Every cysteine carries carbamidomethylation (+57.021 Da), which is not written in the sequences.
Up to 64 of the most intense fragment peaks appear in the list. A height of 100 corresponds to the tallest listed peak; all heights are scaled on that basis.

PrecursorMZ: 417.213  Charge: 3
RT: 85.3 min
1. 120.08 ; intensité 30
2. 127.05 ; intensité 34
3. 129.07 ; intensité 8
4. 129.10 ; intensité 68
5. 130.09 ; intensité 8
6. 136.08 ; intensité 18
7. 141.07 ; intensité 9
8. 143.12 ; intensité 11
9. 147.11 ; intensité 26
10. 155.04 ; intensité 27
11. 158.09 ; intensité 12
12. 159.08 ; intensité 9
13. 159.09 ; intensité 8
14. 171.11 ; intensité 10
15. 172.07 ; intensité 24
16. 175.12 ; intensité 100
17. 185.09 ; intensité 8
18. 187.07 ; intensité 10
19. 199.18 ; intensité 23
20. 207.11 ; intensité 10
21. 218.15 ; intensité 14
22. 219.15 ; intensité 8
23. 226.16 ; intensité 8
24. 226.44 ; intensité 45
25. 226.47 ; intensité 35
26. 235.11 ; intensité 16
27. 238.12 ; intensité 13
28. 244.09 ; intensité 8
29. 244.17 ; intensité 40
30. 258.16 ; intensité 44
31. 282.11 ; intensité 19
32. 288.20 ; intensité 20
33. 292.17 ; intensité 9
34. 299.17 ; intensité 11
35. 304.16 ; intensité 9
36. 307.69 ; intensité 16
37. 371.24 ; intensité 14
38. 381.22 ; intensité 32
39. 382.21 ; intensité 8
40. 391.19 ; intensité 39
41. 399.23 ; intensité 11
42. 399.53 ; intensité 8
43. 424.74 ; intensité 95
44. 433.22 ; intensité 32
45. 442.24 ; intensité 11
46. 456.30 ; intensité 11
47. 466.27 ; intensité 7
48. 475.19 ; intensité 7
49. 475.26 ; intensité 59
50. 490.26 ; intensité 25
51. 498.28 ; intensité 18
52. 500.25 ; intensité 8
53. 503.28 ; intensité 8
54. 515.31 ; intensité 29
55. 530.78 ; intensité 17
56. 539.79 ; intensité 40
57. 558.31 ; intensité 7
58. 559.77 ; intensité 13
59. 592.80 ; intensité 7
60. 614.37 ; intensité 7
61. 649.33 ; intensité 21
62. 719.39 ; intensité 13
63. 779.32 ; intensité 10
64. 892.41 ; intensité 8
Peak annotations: 120.08 Imm-F; 155.04 b2-NH3; 158.09 y1-NH3; 172.07 b2; 175.12 y1; 185.09 int PS; 207.11 int SF-CO; 235.11 int SF; 244.09 int NE; 258.16 y4++; 299.17 y5-NH3++; 307.69 y5++; 381.22 y6++; 424.74 y7++; 475.26 y8++; 498.28 y4-NH3; 515.31 y4; 530.78 y9-H2O++; 539.79 y9++; 614.37 y5
Sequences that fit:
1. GNETSFVPSRR (prob. 0.99)
Modified residues: none
Elemental formula: C52H84N18O18
Theoretical neutral mass: 1248.6211 Da
Bond coverage: 7 of 10
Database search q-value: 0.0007
Organism: Homo sapiens
Precursor neutral mass: 1248.617 Da
Stretches of unproven order: G1-N2, P8-R10

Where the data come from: The specimen is from Homo sapiens. Recorded for this sample: material: decellularized placental extracellular matrix. Proteolysis was carried out with trypsin. The data come from Orbitrap Exploris 480.